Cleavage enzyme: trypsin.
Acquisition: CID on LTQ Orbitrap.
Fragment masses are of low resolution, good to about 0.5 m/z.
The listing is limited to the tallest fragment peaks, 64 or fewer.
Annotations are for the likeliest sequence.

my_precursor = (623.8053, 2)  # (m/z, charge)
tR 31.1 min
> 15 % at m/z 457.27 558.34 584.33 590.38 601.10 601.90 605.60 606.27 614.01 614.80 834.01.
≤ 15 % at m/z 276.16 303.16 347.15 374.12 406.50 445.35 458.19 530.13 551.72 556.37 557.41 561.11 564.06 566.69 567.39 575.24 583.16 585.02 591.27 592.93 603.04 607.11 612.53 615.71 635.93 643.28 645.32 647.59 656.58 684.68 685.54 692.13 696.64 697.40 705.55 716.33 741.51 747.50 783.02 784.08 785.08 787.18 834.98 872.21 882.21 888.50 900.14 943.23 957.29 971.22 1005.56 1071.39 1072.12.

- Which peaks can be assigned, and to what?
  y2 +TR = 276.16, y3 +A = 347.15, y5 +TL = 561.11, y7 2+ +GE = 374.12, y10 +GSN = 1005.56, y12 2+ +GA = 567.39, b9 = 787.18, b10 +L = 900.14, b11 +A = 971.22, y12-H2O 2+ = 558.34, b10-H2O = 882.21, p-H2O 2+ = 614.80

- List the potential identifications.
  1. [Acetyl]-AGAGSNGETLATR (confident, 99%)

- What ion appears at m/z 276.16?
  For m/z 276.16, the assignment is y2: the last 2 residues (TR), charge 1+.

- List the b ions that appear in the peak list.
  b9, b10 and b11.

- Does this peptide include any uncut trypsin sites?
  None were missed.

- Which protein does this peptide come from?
  RIKEN cDNA 1700019A02 gene (1700019A02Rik, Q9DA74), residues 2 to 14.